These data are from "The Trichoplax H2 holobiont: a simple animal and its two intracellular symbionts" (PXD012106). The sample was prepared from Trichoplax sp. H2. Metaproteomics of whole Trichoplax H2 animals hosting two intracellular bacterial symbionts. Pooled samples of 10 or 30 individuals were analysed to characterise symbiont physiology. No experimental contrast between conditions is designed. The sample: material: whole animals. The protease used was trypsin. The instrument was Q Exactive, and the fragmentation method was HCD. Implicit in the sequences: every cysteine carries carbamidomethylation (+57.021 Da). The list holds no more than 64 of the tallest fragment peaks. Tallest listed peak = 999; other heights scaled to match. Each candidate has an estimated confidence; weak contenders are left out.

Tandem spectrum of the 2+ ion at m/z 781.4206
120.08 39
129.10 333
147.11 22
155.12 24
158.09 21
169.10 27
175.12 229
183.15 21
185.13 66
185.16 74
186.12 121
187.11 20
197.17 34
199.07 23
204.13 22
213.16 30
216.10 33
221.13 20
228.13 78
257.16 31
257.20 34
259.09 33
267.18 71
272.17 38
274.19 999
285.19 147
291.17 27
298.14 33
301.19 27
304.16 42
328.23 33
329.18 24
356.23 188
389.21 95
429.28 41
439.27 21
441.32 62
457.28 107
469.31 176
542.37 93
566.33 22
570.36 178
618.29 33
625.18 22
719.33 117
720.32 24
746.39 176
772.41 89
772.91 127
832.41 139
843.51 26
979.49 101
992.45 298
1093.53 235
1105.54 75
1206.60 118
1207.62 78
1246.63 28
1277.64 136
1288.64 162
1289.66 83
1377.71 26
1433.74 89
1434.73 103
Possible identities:
* KGVAINFLTNDDVR	secure, 99%
Modified residues: none
Elemental formula: C68H112N20O22
Bond coverage: 12 of 13
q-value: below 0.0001
Measured neutral mass: 1560.827 Da
Order not fixed by the main ion series: N10-D11
Peak identities: {"y1": 175.12, "y2": 274.19, "y3": 389.21, "y5": 618.29, "y6": 719.33, "y7": 832.41, "y8": 979.49, "y9": 1093.53, "y10": 1206.60, "y11": 1277.64, "y13": 1433.74, "b2": 186.12, "b3": 285.19, "b4": 356.23, "b5": 469.31, "b8": 843.51, "b12": 1288.64, "y1-NH3": 158.09, "y2-NH3": 257.16, "b2-NH3": 169.10, "b3-H2O": 267.18, "b6-NH3": 566.33, "a3": 257.20, "a4": 328.23, "a5": 441.32, "precursor-H2O(2+)": 772.41, "precursor-NH3(2+)": 772.91, "int. AI": 185.13, "int. TN": 216.10, "int. IN": 228.13, "int. LTN": 329.18, "Imm-F": 120.08, "y13 iso1": 1434.73}
Looks chimeric with: KGTGIIPSPMFEER, charge 2, m/z 781.40; its peaks: y2 304.16, b5 457.28, b6 570.36, y8 992.45, y9 1105.54